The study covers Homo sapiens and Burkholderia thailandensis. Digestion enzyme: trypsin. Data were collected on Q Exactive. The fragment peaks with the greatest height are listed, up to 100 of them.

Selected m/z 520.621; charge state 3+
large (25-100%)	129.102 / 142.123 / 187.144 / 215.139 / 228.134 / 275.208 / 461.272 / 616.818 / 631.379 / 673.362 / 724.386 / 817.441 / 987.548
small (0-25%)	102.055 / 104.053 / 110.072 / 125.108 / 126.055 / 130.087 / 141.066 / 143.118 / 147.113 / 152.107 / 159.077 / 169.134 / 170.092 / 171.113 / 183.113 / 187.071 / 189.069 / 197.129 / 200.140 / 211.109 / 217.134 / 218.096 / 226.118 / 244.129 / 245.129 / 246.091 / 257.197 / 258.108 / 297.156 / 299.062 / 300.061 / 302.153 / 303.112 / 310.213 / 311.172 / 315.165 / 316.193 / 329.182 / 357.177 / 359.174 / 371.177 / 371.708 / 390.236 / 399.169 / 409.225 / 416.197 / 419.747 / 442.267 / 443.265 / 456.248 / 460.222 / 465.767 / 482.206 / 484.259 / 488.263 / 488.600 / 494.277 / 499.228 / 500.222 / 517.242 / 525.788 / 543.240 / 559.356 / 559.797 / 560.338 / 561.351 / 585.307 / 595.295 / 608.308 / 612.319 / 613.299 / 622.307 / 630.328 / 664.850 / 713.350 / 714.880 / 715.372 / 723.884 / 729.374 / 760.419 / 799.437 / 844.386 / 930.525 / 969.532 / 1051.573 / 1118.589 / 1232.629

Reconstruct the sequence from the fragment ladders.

In neutral form, the 3+ precursor at m/z 520.621 has a mass of 1558.841 Da.

With water plus a proton (19.018) as the starting point, the y ladder from the C-terminus reads:
y1 147.113: +128.095 = K
y2 275.208: +128.095 = K
y3 390.236: +115.028 = D
y4 461.272: +71.036 = A
y5 560.338: +99.066 = V
y6 631.379: +71.041 = A
y7 760.419: +129.040 = E
y8 817.441: +57.022 = G
y9 930.525: +113.084 = L/I
y10 987.548: +57.023 = G
y11 1118.589: +131.041 = M
y12 1232.629: +114.040 = N
The whole peptide (MH+) lies 327.22 above the last y ion, matching unidentified residues

b series, read from the N-terminus, starting from a proton (1.007):
b2 215.139: +214.132 = tentatively L/I + T, order unknown
b4 442.267: +227.128 = tentatively A + R, or L/I + N, or Q + V, order unknown
b6 630.328: +188.061 = tentatively G + M, or S + T, order unknown

b 215.139 plus y 1232.629 differs from the neutral mass plus two protons by 113.09 = L/I

These steps get as far as [214.132]LNMGLGEAVADKK, leaving the gaps open. L is written for L/I.

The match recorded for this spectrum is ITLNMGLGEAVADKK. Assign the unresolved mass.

The gap of 214.132 is IT, calculated 214.132.
Whole peptide: calculated 1558.839 Da, measured 1558.841.

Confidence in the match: 99%
Fragment assignments: imm. E 102.06, imm. M 104.05, y1-H2O+ 129.10, y1-NH3+ 130.09, int. GL-CO 143.12, y1+ 147.11, int. GE-CO 159.08, int. GL 171.11, int. GE 187.07, a2+ 187.14, int. MG 189.07, b2-H2O+ 197.13, int. LN-CO 200.14, b2+ 215.14, int. NM-CO 218.10, int. LN 228.13, int. DK 244.13, int. NM 246.09, y2-H2O+ 257.20, int. GEA 258.11, y2+ 275.21, int. MGL 302.15, int. NMG 303.11, b3-H2O+ 310.21, int. TLN-H2O 311.17, int. ADK 315.17, y6++ 316.19, int. TLN 329.18, int. GLGE 357.18, int. LNM 359.17, y7-H2O++ 371.71, y3+ 390.24, y8++ 409.23, int. LNMG 416.20, b4+ 442.27, y4-H2O+ 443.27, int. TLNM 460.22, y4+ 461.27, y9++ 465.77, y10++ 494.28, y11++ 559.80, y5+ 560.34, y12-NH3++ 608.31, b6-H2O+ 612.32, b6-NH3+ 613.30, y12++ 616.82, b6+ 630.33, y6+ 631.38, y13-NH3++ 664.85, y13++ 673.36, y14-H2O++ 714.88, y14-NH3++ 715.37, y14++ 723.88, y14++ iso1 724.39, y7+ 760.42, y8-H2O+ 799.44, y8+ 817.44, y9+ 930.53, y10-H2O+ 969.53, y10+ 987.55, y11+ 1118.59, y12+ 1232.63